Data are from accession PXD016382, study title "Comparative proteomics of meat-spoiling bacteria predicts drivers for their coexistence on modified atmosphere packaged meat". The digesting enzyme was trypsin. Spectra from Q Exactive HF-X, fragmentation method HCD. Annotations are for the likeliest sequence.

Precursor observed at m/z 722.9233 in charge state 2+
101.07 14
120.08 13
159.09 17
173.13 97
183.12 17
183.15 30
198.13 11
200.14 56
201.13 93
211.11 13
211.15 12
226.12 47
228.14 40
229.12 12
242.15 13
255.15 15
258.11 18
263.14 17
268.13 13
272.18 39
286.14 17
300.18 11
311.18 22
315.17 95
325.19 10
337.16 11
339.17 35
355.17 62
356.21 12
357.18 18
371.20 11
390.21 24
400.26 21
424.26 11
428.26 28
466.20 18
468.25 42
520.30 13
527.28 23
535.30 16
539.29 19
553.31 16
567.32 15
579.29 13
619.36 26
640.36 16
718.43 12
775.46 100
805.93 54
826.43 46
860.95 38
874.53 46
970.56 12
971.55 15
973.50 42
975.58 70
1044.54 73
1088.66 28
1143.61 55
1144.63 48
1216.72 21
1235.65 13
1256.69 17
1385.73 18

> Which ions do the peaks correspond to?
m/z 775.46: y7
m/z 201.13: a2
m/z 975.58: y9
m/z 874.53: y8
m/z 228.14: int. VGA
m/z 339.17: b4-H2O
m/z 1088.66: y10
m/z 619.36: y5
m/z 1216.72: y12
m/z 357.18: b4
m/z 263.14: y2
m/z 286.14: b3
m/z 553.31: b6-H2O
m/z 520.30: y4
m/z 211.11: b2-H2O
m/z 242.15: int. GAL
m/z 268.13: b3-H2O
m/z 120.08: imm. F
m/z 229.12: b2
m/z 718.43: y6

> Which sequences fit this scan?
EVGALTVGVVTRPF
Confidence in the match: 99%